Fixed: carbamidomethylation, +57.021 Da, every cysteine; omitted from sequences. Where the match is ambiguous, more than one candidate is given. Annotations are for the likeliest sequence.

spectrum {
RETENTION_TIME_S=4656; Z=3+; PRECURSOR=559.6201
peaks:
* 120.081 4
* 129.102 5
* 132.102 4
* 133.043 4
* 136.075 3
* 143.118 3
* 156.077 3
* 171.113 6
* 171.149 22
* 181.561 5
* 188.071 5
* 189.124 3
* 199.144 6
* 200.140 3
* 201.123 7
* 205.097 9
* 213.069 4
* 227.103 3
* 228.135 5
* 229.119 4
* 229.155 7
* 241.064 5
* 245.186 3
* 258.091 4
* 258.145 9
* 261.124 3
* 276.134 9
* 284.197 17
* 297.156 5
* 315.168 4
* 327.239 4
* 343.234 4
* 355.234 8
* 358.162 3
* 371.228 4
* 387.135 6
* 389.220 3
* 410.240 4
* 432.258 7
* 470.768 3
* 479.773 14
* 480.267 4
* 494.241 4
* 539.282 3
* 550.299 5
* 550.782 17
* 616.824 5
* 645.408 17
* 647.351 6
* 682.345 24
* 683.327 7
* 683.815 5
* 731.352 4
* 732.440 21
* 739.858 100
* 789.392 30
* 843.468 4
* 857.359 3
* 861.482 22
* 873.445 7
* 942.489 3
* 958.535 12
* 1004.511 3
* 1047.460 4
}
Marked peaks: y1 132.10; Imm-C(cam) 133.04; y2-H2O 171.11; a2 171.15; y2 189.12; b2 199.14; y4 432.26; y8++ 480.27; y10++ 616.82; y11++ 682.35; y12-NH3++ 731.35; y12++ 739.86; y13++ 789.39
Putative peptide: VVDMCIREIESRGL, probability 0.99
Calculated mass: 1675.8386 Da
Precursor neutral mass: 1675.838 Da
Specificity: one end was not made by the enzyme

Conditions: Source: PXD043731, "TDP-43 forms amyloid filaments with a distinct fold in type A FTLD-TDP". Origin (species): Homo sapiens. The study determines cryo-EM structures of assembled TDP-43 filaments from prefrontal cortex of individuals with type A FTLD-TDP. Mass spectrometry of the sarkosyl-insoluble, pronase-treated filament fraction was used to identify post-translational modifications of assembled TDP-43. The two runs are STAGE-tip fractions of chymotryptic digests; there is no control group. Digestion was done with chymotrypsin. The spectra come from Orbitrap Eclipse, and fragmentation was by HCD.